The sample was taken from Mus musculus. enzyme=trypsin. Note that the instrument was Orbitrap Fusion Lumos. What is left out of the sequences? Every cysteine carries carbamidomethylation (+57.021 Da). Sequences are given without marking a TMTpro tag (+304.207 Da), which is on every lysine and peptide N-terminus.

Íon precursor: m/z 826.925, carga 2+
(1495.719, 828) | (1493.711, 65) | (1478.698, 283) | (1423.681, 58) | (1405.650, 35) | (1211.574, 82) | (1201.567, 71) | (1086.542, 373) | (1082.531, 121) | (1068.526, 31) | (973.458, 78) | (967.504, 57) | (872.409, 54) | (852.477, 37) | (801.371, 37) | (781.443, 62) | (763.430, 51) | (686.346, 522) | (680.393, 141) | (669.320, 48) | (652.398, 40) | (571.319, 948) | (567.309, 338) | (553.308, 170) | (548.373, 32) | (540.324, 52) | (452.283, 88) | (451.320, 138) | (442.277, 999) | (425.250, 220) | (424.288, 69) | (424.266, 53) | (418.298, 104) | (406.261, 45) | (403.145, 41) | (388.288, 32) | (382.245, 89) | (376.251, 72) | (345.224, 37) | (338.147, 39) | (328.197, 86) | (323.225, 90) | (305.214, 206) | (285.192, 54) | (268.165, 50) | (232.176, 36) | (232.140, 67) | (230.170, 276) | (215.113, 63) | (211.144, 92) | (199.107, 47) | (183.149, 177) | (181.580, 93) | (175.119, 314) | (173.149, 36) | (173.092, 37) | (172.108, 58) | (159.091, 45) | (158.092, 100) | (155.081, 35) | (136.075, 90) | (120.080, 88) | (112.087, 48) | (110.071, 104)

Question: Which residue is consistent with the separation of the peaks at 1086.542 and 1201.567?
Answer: That is a gap of 115.025, so it matches aspartate (D) (residue mass 115.027).

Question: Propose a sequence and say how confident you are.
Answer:
* FDITADDEPLGR - 0.99

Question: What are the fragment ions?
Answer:
m/z 112.09: R-NH3 immonium
m/z 120.08: F immonium
m/z 155.08: internal-TA-H2O
m/z 158.09: y1-NH3+
m/z 173.09: internal-TA
m/z 175.12: y1+
m/z 183.15: internal-PL-CO
m/z 211.14: internal-PL
m/z 215.11: y2-NH3+
m/z 232.14: y2+
m/z 268.17: internal-PLG
m/z 305.21: whole tag
m/z 328.20: y3-NH3+
m/z 345.22: y3+
m/z 403.15: internal-TADD
m/z 424.27: y4-H2O+
m/z 424.29: a1+
m/z 425.25: y4-NH3+
m/z 442.28: y4+
m/z 452.28: b1+
m/z 553.31: y5-H2O+
m/z 567.31: b2+
m/z 571.32: y5+
m/z 652.40: a3+
m/z 669.32: y6-NH3+
m/z 680.39: b3+
m/z 686.35: y6+
m/z 763.43: b4-H2O+
m/z 781.44: b4+
m/z 801.37: y7+
m/z 852.48: b5+
m/z 872.41: y8+
m/z 967.50: b6+
m/z 973.46: y9+
m/z 1068.53: y10-H2O+
m/z 1082.53: b7+
m/z 1086.54: y10+
m/z 1201.57: y11+
m/z 1211.57: b8+